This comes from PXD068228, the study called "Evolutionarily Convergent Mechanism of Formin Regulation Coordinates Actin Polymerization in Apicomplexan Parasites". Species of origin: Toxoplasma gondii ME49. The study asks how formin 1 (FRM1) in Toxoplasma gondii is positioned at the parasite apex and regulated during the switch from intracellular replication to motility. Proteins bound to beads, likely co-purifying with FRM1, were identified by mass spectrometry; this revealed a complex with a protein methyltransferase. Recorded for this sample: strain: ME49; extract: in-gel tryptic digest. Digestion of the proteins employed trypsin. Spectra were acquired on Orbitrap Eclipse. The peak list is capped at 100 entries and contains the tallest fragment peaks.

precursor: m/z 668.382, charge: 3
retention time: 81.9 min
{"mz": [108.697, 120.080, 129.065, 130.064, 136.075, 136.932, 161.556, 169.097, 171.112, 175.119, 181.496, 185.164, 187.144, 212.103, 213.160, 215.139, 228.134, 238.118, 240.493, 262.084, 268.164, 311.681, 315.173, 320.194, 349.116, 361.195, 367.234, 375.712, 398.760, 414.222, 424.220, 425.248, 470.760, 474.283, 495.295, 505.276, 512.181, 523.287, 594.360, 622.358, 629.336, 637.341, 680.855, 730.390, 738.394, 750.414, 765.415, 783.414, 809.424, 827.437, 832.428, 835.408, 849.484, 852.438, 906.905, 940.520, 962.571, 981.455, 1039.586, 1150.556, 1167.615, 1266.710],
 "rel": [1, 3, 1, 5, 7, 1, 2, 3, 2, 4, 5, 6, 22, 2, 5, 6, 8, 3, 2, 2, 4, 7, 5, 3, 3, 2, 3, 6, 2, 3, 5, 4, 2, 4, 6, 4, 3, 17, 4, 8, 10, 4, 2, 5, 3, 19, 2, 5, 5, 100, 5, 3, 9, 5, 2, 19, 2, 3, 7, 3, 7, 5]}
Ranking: {"TLPSAPAVVQVLPTPQTQR": "90%"}
Formula: C89H151N25O27 | Intensity explained: 62% | Backbone bonds with an ion: 8 of 18 | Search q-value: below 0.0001 | Protein: Uncharacterized protein (TGME49_239400, A0A125YXW8) | Precursor neutral mass: 2002.124 Da | Residues the ladder does not order: T1-L2, P3-V8, V9-Q10, P15-Q18
Peak annotations:
* 827.437 = y7
* 187.144 = a2
* 940.520 = y8
* 523.287 = int. PSAPAV
* 629.336 = y5
* 228.134 = int. VQ
* 1039.586 = y9
* 215.139 = b2
* 185.164 = int. VL-CO
* 495.295 = int. PAVVQ
* 424.220 = int. PTPQ
* 315.173 = y5++
* 1266.710 = y11
* 809.424 = y7-H2O
* 213.160 = int. VL
* 730.390 = y6
* 594.360 = int. PAVVQV
* 175.119 = y1
* 268.164 = int. PAV
* 169.097 = int. AP
* 414.222 = y7++
* 367.234 = int. PAVV
* 470.760 = y8++
* 171.112 = int. AV